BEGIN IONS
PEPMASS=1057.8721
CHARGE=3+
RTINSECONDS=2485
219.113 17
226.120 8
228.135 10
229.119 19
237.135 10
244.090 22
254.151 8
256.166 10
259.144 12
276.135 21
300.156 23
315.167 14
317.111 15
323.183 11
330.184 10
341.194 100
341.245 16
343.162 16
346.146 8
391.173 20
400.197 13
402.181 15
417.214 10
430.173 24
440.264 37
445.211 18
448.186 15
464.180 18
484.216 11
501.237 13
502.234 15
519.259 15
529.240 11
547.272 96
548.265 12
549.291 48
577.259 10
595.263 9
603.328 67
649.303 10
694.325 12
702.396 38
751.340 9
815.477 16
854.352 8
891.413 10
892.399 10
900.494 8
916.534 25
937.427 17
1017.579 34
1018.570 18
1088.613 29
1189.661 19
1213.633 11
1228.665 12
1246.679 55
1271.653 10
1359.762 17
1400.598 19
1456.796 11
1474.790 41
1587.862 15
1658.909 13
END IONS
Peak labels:
  341.194 y3
  440.264 y4
  603.328 y5
  702.396 y6
  815.477 y7
  916.534 y8
  1017.579 y9
  1088.613 y10
  1189.661 y11
  1246.679 y12
  1359.762 y13
  1474.790 y14
  1587.862 y15
  1658.909 y16
  276.135 b3
  448.186 b5
  694.325 b7
  751.340 b8
  937.427 b9
  1400.598 b13
  323.183 y3-H2O
  1228.665 y12-H2O
  1456.796 y14-H2O
  430.173 b5-H2O
  529.240 b6-H2O
  219.113 internal FA
  229.119 internal DL
  237.135 internal VH
  300.156 internal DLA
  317.111 internal SND
  343.162 internal NDL
  400.197 internal YVH
  464.180 internal FSND
Best candidate: GFAGDVFGWFSNDLAIDLGTATTLVYVHGK
Confidence: 99%
PTMs: none
Mass error: +7.3 ppm
Source protein: Cell shape-determining protein MreB (mreB, A0A0K2G8L5)
Organism: Nitrospira moscoviensis
Residues whose order the peaks leave open: G1-A3, G4-D5, V6-F7, F10-D13, H28-K30

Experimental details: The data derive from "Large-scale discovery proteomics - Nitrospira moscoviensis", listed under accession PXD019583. Species of origin: Nitrospira moscoviensis. Experimental condition: strain: M-1; genome: NZ_CP011801.1; material: cells; medium: NOB mineral salts medium with nitrite; setting: membrane bioreactor, steady state; extract: membrane protein fraction (DDM solubilised). Peptides were generated by digestion with trypsin. Instrument used: Q Exactive.